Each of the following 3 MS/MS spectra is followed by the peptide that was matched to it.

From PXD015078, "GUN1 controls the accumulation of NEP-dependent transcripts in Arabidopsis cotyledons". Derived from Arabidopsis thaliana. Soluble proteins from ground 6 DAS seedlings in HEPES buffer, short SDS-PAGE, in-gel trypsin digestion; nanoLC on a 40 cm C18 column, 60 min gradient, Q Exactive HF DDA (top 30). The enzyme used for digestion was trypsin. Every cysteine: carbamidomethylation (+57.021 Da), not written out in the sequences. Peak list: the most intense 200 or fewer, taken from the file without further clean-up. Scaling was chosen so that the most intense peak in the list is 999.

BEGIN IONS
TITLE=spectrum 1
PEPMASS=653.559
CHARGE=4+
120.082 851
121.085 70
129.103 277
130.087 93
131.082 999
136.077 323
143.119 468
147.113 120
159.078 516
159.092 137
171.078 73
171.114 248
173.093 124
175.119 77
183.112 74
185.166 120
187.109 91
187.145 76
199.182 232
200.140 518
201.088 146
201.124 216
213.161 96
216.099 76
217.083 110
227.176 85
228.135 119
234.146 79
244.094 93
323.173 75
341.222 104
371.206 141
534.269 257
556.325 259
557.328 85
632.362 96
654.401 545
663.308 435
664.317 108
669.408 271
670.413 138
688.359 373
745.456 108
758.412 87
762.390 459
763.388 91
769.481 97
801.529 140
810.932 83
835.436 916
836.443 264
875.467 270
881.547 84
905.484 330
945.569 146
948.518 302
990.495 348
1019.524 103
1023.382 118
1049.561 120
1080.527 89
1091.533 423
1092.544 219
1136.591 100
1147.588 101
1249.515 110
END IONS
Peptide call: SAESFAEHFTNEGLTDLVEYHSK, fairly high, 90%
Peak labels:
- y1, 147.11
- y2, 234.15
- y3, 371.21
- y4, 534.27
- y5, 663.31
- y6, 762.39
- y7, 875.47
- y8, 990.50
- y9, 1091.53
- b2, 159.08
- y1-H2O, 129.10
- y1-NH3, 130.09
- a2, 131.08
- internal-GL-CO, 143.12
- internal-GL, 171.11
- internal-AE-CO, 173.09
- internal-LV-CO, 185.17
- internal-AE, 201.09
- internal-LV, 213.16
- internal-TN, 216.10
- internal-ES, 217.08
- internal-NE, 244.09
- immonium F, 120.08
- immonium Y, 136.08
- immonium F iso1, 121.09
- y5 iso1, 664.32
- y6 iso1, 763.39
- y9 iso1, 1092.54

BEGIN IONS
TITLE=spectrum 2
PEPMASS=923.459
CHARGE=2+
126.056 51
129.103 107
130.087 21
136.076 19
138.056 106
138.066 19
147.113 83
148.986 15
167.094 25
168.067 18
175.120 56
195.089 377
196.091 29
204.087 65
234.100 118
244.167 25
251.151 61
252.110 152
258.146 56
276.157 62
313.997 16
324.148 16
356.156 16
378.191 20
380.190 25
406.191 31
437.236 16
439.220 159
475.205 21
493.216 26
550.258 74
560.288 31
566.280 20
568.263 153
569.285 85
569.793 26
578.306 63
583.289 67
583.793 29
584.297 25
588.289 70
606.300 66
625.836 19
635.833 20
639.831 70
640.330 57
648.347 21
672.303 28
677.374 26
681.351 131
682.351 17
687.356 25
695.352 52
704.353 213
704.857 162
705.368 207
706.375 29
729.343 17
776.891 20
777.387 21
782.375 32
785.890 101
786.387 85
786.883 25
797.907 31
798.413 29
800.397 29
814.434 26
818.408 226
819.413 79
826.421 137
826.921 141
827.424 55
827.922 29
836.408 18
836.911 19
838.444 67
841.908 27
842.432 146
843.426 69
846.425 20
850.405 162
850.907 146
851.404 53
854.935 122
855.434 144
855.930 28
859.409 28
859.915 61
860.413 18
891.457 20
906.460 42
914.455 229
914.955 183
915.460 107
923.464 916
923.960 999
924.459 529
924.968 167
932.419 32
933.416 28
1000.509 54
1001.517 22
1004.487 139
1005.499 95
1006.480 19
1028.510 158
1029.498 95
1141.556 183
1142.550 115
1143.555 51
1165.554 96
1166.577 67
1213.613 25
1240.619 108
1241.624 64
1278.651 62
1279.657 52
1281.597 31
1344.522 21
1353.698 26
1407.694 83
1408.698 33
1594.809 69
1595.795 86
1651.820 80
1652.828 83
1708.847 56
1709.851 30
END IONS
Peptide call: HGGPGSIVHWHLEYEK, high, 99%
Peak labels:
- y1, 147.11
- y2, 276.16
- y3, 439.22
- y4, 568.26
- y5, 681.35
- y6, 818.41
- y7, 1004.49
- y8, 1141.56
- y9, 1240.62
- y10, 1353.70
- y13, 1594.81
- y13++, 797.91
- y14, 1651.82
- y14++, 826.42
- y15, 1708.85
- y15++, 854.94
- b2, 195.09
- b3, 252.11
- b5, 406.19
- b6, 493.22
- b7, 606.30
- b8, 705.37
- b9, 842.43
- b10, 1028.51
- b11, 1165.55
- b11++, 583.29
- b12, 1278.65
- b12++, 639.83
- b13, 1407.69
- b13++, 704.35
- b14++, 785.89
- b15++, 850.41
- y1-H2O, 129.10
- y1-NH3, 130.09
- y2-H2O, 258.15
- y4-H2O, 550.26
- y6-H2O, 800.40
- y15-NH3++, 846.43
- b3-H2O, 234.10
- b6-H2O, 475.21
- b7-H2O, 588.29
- b8-H2O, 687.36
- b13-H2O++, 695.35
- a2, 167.09
- a5, 378.19
- a7, 578.31
- a8, 677.37
- a9, 814.43
- a10, 1000.51
- precursor-H2O++, 914.46
- precursor++, 923.46
- internal-HL, 251.15
- internal-HW, 324.15
- immonium Y, 136.08
- b2 iso1, 196.09
- b11++ iso1, 583.79
- b11++ iso2, 584.30
- b12++ iso1, 640.33
- y5 iso1, 682.35
- b13++ iso1, 704.86
- b8 iso1, 706.38
- b14++ iso1, 786.39
- b14++ iso2, 786.88
- y13++ iso1, 798.41
- y6 iso1, 819.41
- y14++ iso1, 826.92
- y14++ iso2, 827.42
- y14++ iso3, 827.92
- b15++ iso1, 850.91
- b15++ iso2, 851.40
- y15++ iso1, 855.43
- y15++ iso2, 855.93
- precursor-H2O++ iso1, 914.96
- precursor-H2O++ iso2, 915.46
- precursor++ iso1, 923.96
- precursor++ iso2, 924.46
- precursor++ iso3, 924.97
- a10 iso1, 1001.52
- y7 iso1, 1005.50
- y8 iso1, 1142.55
- y8 iso2, 1143.56
- y9 iso1, 1241.62
- b12 iso1, 1279.66
- b13 iso1, 1408.70
- y14 iso1, 1652.83
- y15 iso1, 1709.85

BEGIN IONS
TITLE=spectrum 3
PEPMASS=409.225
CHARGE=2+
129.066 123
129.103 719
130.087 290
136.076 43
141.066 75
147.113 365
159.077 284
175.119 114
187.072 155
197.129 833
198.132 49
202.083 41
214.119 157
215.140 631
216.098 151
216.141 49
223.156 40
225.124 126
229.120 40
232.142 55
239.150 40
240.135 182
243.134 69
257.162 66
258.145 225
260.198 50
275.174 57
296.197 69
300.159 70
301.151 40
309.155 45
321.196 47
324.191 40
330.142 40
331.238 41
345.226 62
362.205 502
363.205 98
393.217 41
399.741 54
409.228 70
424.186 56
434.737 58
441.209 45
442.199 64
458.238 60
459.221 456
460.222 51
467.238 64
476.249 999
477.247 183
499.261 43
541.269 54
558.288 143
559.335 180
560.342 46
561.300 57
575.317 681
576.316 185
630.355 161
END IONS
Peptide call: ELVNSQK, high, 99%
Peak labels:
- y1, 147.11
- y2, 275.17
- y3, 362.21
- y4, 476.25
- y5, 575.32
- b2, 243.13
- y1-H2O, 129.10
- y1-NH3, 130.09
- y2-H2O, 257.16
- y2-NH3, 258.15
- y4-H2O, 458.24
- y4-NH3, 459.22
- y5-NH3, 558.29
- b2-H2O, 225.12
- b3-H2O, 324.19
- a2, 215.14
- precursor++, 409.23
- internal-NS, 202.08
- internal-VN, 214.12
- internal-SQ, 216.10
- internal-VNS, 301.15
- internal-NSQ, 330.14
- a2 iso1, 216.14
- y3 iso1, 363.21
- y4-NH3 iso1, 460.22
- y5 iso1, 576.32